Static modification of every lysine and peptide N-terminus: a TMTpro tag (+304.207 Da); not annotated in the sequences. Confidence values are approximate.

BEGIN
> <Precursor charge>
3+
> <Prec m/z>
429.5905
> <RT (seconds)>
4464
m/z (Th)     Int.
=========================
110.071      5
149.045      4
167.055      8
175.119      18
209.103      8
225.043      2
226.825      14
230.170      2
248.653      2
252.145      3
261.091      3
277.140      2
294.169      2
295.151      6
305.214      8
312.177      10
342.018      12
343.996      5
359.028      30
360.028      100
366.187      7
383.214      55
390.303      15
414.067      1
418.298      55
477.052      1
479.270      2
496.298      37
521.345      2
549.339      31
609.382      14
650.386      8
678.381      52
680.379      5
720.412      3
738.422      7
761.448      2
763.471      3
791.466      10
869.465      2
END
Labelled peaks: y1 at 175.119; y2 at 312.177; y3 at 383.214; y4 at 496.298; y4 2+ at 248.653; y5 at 609.382; y6 at 738.422; y7 at 869.465; b1 at 418.298; b2 at 549.339; b3 at 678.381; b4 at 791.466; y2-H2O at 294.169; y2-NH3 at 295.151; y3-NH3 at 366.187; y4-NH3 at 479.270; y6-H2O at 720.412; a1 at 390.303; a2 at 521.345; a3 at 650.386; a4 at 763.471; internal AH at 209.103; internal ME at 261.091; immonium H at 110.071; cleaved tag at 305.214
Top candidate: IMELIAHR (99%)
Matched intensity: 66% | Bonds covered: 7 of 7 | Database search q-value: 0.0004 | Observed mass: 1285.750 Da

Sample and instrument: Proteins were subjected to digestion with trypsin. MS used: Orbitrap Fusion Lumos.